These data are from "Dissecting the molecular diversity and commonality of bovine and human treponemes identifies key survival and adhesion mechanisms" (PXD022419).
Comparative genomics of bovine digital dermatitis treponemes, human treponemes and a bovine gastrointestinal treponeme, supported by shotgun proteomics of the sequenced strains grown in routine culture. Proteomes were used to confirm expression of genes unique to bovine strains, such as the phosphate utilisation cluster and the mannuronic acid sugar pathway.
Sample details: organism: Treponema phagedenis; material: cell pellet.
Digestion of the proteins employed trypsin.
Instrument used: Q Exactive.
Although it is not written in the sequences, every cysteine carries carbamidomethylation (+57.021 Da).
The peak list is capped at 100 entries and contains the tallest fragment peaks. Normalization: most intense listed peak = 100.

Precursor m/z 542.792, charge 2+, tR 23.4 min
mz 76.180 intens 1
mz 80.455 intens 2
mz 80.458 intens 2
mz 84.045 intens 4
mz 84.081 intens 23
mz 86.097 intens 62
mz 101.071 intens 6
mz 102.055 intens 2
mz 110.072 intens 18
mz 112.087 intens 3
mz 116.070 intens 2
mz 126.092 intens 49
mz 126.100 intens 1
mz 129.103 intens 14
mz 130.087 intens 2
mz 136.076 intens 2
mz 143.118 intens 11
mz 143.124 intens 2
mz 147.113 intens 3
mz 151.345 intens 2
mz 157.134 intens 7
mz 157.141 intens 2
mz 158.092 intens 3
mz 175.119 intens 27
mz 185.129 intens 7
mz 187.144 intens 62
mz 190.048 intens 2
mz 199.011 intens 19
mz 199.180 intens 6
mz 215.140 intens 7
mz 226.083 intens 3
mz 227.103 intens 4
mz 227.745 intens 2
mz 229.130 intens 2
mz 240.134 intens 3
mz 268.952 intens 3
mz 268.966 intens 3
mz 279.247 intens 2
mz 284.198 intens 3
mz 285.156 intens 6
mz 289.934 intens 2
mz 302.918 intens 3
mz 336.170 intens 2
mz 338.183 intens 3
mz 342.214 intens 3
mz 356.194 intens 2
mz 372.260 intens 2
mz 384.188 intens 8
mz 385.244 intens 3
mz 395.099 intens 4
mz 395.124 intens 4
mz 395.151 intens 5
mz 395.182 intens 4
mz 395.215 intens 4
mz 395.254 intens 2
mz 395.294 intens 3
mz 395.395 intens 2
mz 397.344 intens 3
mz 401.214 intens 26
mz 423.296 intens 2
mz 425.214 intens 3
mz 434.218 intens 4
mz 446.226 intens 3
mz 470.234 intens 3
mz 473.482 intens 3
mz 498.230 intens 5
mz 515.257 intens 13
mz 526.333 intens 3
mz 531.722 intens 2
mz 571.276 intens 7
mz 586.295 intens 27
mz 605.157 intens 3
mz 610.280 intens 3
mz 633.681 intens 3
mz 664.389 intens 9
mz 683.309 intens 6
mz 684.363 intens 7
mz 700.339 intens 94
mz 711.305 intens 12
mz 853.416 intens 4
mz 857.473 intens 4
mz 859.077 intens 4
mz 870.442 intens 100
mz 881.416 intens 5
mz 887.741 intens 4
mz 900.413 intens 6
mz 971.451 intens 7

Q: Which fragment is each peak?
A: 175.119 (y_1), 401.214 (y_3), 515.257 (y_4), 586.295 (y_5), 700.339 (y_6), 870.442 (y_7), 215.140 (b_2), 385.244 (b_3), 684.363 (b_6), 158.092 (y_1-NH3), 384.188 (y_3-NH3), 498.230 (y_4-NH3), 683.309 (y_6-NH3), 853.416 (y_7-NH3), 187.144 (a_2), 227.103 (internal PE), 284.198 (internal LK(+42.01)), 285.156 (internal K(+42.01)N), 356.194 (internal K(+42.01)NA), 470.234 (internal K(+42.01)NAN), 84.045 (immonium E-H2O), 86.097 (immonium L/I), 102.055 (immonium E), 112.087 (immonium R-NH3), 126.092 (immonium K(ac)-NH3), 143.118 (immonium K(ac))

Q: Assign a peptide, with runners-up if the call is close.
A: TLK(+42.01)NANPER 90%

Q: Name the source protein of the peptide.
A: Putative 2-oxoacid-flavodoxin fused oxidoreductase:conserved protein 4Fe-4S cluster binding protein (ydbK, A0A0B7GX55, Treponema phagedenis), residues 1149 to 1157; number of other genes with the same peptide: 1.